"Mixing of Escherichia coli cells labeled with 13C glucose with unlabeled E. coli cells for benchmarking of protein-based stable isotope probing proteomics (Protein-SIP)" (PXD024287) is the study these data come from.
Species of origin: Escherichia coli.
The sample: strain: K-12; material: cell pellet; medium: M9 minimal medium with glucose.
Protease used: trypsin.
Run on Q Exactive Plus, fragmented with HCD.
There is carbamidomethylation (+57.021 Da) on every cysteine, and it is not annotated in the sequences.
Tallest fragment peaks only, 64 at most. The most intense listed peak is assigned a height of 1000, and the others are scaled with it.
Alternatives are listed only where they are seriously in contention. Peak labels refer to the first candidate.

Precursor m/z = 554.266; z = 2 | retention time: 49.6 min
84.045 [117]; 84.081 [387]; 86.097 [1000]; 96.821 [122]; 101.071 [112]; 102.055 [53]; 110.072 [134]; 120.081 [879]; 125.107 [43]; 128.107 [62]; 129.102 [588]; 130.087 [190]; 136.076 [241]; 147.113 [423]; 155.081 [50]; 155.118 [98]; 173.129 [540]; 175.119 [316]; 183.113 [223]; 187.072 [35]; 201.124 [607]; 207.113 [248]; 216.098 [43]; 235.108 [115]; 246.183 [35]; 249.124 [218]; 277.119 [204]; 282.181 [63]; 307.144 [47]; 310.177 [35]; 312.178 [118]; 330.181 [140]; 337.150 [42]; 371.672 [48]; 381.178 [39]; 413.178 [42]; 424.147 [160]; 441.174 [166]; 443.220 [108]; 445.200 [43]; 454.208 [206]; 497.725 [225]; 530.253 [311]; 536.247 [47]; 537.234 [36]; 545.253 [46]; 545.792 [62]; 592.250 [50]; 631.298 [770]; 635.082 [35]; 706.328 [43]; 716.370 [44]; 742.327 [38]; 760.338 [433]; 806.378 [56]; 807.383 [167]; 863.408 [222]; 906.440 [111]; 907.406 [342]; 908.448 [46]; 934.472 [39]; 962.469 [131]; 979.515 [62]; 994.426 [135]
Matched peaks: 175.119 [y1+ +R], 312.178 [y2+ +H], 443.220 [y3+ +M], 530.253 [y4+ +S], 631.298 [y5+ +T], 760.338 [y6+ +E], 907.406 [y7+ +F], 454.208 [y7++], 994.426 [y8+ +S], 497.725 [y8++], 201.124 [b2+ +LS], 307.144 [y5-H2O++], 742.327 [y6-H2O+], 371.672 [y6-H2O++], 445.200 [y7-H2O++], 183.113 [b2-H2O+], 330.181 [b3-H2O+], 173.129 [a2+], 545.253 [p-H2O++], 207.113 [internal-SF-CO], 235.108 [internal-SF], 249.124 [internal-FE-CO], 277.119 [internal-FE], 84.045 [Imm-E-H2O], 86.097 [Imm-L/I], 102.055 [Imm-E], 110.072 [Imm-H], 120.081 [Imm-F]
First choice: LSFETSMHR [high]
Modified residues: none | Theoretical neutral mass: 1106.5179 Da | Share of listed intensity explained: 65% | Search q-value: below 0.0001 | Protein match: Aspartate carbamoyltransferase catalytic subunit (pyrB, P0A788) | Residues: 58-66 | Taxon: Escherichia coli | Measured neutral mass: 1106.517 Da | Stretches of unproven order: none